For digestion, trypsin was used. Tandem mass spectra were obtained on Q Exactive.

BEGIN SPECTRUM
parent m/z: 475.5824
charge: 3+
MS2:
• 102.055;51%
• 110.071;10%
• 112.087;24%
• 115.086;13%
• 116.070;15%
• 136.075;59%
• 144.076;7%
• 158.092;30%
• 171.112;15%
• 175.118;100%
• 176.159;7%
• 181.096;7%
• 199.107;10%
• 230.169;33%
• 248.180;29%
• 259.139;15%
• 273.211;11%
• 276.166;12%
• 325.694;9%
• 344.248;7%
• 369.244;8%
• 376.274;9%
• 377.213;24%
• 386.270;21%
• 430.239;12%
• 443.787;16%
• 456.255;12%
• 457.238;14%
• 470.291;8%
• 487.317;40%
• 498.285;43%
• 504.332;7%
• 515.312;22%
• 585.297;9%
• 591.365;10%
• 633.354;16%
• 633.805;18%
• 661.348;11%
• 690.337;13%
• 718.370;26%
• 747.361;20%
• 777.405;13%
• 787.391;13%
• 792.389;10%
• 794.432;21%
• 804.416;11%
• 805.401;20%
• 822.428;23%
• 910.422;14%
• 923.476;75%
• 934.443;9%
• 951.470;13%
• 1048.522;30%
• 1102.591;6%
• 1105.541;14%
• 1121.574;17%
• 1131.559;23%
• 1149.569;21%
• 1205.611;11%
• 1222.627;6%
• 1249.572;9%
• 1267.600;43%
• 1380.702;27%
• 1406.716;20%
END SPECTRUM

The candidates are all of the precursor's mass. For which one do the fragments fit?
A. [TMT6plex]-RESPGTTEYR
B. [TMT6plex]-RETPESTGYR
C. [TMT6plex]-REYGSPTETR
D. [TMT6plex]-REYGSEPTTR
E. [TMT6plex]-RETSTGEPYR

D - [TMT6plex]-REYGSEPTTR. Compare the matched b and y ions: 4 for A, 4 for B, 9 for C, 12 for D and 4 for E.

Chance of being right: 0.99
Peak identities: 102.055 -> immonium E; 112.087 -> immonium R-NH3; 136.075 -> immonium Y; 158.092 -> y1-NH3; 171.112 -> int(PT-CO); 175.118 -> y1; 181.096 -> int(PT-H2O); 199.107 -> int(PT); 230.169 -> whole tag; 259.139 -> y2-NH3; 276.166 -> y2; 377.213 -> y3; 386.270 -> b1; 456.255 -> y4-H2O; 457.238 -> y4-NH3; 487.317 -> a2; 498.285 -> b2-NH3; 515.312 -> b2; 585.297 -> y5-H2O; 661.348 -> b3-NH3; 690.337 -> y6; 718.370 -> b4-NH3; 747.361 -> y7; 794.432 -> a5; 804.416 -> b5-H2O; 805.401 -> b5-NH3; 822.428 -> b5; 910.422 -> y8; 923.476 -> a6; 934.443 -> b6-NH3; 951.470 -> b6; 1048.522 -> b7; 1121.574 -> a8; 1131.559 -> b8-H2O; 1149.569 -> b8